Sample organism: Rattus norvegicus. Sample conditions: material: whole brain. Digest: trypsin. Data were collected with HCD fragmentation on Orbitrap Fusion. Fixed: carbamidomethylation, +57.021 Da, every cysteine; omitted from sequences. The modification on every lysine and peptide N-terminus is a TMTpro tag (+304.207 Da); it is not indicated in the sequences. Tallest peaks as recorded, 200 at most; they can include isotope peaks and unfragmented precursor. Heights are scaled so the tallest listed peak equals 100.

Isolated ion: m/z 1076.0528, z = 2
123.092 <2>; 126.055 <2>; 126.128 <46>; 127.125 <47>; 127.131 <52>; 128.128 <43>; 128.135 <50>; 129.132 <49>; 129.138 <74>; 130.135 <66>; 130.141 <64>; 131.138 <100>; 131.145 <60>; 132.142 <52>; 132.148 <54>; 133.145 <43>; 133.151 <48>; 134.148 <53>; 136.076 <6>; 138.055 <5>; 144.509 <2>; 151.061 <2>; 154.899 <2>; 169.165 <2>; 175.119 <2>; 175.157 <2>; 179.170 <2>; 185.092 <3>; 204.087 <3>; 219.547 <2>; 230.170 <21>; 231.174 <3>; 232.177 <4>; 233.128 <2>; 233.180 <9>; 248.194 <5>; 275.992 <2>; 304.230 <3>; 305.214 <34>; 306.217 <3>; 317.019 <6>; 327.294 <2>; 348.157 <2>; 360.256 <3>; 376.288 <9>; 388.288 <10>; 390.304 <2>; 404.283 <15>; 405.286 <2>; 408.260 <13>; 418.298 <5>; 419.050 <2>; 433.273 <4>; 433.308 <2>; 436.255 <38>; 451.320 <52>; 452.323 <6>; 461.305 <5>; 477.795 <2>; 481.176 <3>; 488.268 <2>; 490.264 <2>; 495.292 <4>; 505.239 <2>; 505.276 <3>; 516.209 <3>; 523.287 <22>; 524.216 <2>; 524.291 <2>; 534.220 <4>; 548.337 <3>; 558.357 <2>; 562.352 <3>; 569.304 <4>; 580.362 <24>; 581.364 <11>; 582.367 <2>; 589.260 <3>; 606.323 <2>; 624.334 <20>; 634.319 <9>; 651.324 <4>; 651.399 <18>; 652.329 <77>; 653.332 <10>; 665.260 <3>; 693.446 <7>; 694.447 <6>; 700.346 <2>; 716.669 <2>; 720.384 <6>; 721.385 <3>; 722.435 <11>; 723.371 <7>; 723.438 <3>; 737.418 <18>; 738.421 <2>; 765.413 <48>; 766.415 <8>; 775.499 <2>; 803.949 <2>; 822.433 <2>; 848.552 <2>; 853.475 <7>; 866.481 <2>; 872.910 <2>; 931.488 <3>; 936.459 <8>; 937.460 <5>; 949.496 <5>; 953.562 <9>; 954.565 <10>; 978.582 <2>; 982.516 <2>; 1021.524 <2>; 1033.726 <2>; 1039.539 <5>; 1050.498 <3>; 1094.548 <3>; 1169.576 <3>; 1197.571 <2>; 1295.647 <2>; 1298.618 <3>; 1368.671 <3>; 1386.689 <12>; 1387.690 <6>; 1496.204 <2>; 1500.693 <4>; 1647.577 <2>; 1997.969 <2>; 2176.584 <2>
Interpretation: MSELPSYGEMAAEK - very strong, 99%
Elemental formula: C81[13C]14H153N17[15N]4O30S2
Error: +1.2 ppm
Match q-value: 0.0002
Measured neutral mass: 2150.091 Da
Residues whose order the peaks leave open: P5-S6
Peak assignments: 126.13 -> reporter; 127.13 -> reporter; 127.13 -> reporter; 128.13 -> reporter; 128.14 -> reporter; 129.13 -> reporter; 129.14 -> reporter; 130.14 -> reporter; 130.14 -> reporter; 131.14 -> reporter; 131.15 -> reporter; 132.14 -> reporter; 132.15 -> reporter; 133.15 -> reporter; 133.15 -> reporter; 134.15 -> reporter; 136.08 -> imm. Y; 185.09 -> PS internal; 305.21 -> whole tag; 306.22 -> whole tag M+1; 348.16 -> PSY internal; 408.26 -> a1; 433.31 -> y1-H2O; 436.26 -> b1; 451.32 -> y1; 452.32 -> y1 M+1; 481.18 -> YGEM internal; 495.29 -> a2; 505.28 -> b2-H2O; 523.29 -> b2; 524.29 -> b2 M+1; 534.22 -> PSYGE internal; 562.35 -> y2-H2O; 580.36 -> y2; 581.36 -> y2 M+1; 582.37 -> y2 M+2; 624.33 -> a3; 634.32 -> b3-H2O; 651.40 -> y3; 652.33 -> b3; 653.33 -> b3 M+1; 665.26 -> PSYGEM internal; 722.44 -> y4; 723.44 -> y4 M+1; 737.42 -> a4; 738.42 -> a4 M+1; 765.41 -> b4; 766.42 -> b4 M+1; 853.48 -> y5; 931.49 -> b6-H2O; 949.50 -> b6; 982.52 -> y6; 1021.52 -> y7-H2O; 1039.54 -> y7; 1094.55 -> b7-H2O; 1169.58 -> b8; 1298.62 -> b9; 1368.67 -> y10-H2O; 1386.69 -> y10; 1387.69 -> y10 M+1; 1500.69 -> b11